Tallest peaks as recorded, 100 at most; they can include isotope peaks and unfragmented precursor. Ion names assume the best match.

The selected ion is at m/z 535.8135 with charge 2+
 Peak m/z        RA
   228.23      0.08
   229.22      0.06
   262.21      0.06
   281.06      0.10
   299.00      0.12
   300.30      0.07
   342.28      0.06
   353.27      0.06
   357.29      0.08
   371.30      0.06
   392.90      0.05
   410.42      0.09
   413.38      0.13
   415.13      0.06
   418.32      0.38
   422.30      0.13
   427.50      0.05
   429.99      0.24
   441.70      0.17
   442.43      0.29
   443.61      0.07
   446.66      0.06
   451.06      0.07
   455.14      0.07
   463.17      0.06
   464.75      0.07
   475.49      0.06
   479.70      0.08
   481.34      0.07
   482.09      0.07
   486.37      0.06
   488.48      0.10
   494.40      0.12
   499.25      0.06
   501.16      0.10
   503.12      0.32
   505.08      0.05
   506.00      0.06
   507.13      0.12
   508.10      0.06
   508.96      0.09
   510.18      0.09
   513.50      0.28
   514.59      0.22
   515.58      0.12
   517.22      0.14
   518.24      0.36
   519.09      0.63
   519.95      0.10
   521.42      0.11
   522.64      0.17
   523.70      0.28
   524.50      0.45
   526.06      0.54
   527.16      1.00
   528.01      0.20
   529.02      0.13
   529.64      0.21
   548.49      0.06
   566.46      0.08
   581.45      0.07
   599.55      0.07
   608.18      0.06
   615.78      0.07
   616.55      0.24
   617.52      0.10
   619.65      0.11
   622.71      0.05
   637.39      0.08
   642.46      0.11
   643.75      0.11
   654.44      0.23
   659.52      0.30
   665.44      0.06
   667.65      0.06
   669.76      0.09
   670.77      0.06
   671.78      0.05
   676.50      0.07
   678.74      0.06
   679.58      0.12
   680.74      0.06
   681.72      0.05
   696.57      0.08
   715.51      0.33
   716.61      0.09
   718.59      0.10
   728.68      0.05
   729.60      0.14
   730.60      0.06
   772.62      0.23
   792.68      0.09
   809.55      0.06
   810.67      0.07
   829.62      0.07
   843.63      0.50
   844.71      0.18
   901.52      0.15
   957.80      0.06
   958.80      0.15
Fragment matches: 262.21 -> y2 | 488.48 -> y4 | 616.55 -> y5 | 729.60 -> y6 | 843.63 -> y7 | 422.30 -> y7 2+ | 228.23 -> b2 | 342.28 -> b3 | 455.14 -> b4 | 696.57 -> b6 | 809.55 -> b7 | 527.16 -> prec-H2O 2+ | 617.52 -> y5 iso1 | 730.60 -> y6 iso1 | 844.71 -> y7 iso1
Call: LNNIQLLDK (confidence 99%)
Mods: none; Calculated monoisotopic mass: 1069.6132 Da; Error: -0.7 ppm; Intensity explained: 21%; Bond coverage: 6 of 8; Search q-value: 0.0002; Neutral mass: 1069.612 Da; Residues whose order the peaks leave open: L1-N2, D8-K9

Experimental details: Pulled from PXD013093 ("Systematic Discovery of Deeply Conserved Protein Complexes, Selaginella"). Sample origin: Selaginella moellendorffii. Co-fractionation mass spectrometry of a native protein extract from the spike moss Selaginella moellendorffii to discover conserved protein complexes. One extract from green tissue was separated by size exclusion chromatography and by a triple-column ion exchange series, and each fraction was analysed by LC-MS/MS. Sample conditions: run type: fraction series; material: green tissue; extract: native protein extract, size exclusion chromatography; fraction: SEC fraction 05. Digested with trypsin. Mass spectrometer: Orbitrap Fusion Lumos. MS2 resolution: low (0.5 m/z tolerance).